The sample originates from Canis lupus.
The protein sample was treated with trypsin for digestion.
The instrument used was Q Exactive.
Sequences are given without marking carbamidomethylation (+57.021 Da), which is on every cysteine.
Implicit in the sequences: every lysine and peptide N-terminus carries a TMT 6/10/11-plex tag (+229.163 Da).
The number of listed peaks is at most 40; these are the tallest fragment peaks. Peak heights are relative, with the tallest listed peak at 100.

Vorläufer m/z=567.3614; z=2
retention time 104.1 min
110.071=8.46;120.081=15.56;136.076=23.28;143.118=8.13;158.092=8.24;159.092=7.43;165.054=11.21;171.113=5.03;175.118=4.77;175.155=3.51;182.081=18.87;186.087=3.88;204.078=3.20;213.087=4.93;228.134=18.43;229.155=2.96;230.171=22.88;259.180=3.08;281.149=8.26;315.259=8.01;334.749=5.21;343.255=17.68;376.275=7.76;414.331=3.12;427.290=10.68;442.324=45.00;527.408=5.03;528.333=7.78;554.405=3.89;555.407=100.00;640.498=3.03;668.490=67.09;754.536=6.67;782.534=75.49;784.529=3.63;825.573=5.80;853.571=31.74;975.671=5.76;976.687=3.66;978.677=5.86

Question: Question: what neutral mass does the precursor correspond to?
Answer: 1132.708 Da, which is the difference m/z − 1.00728 multiplied by 2.

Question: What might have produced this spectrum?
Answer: LVLLNAVY (prob. 0.99)

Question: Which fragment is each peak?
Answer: 136.076 is imm Y, 143.118 is internal AV-CO, 158.092 is internal NA-CO, 171.113 is internal AV, 182.081 is y1, 186.087 is internal NA, 228.134 is internal LN, 230.171 is cleaved tag, 281.149 is y2, 315.259 is a1, 343.255 is b1, 414.331 is a2, 442.324 is b2, 527.408 is a3, 555.407 is b3, 640.498 is a4, 668.490 is b4, 754.536 is a5, 782.534 is b5, 825.573 is a6, 853.571 is b6

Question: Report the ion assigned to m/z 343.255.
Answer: The signal at m/z 343.255 corresponds to b1, namely the first residue (L), charge 1+.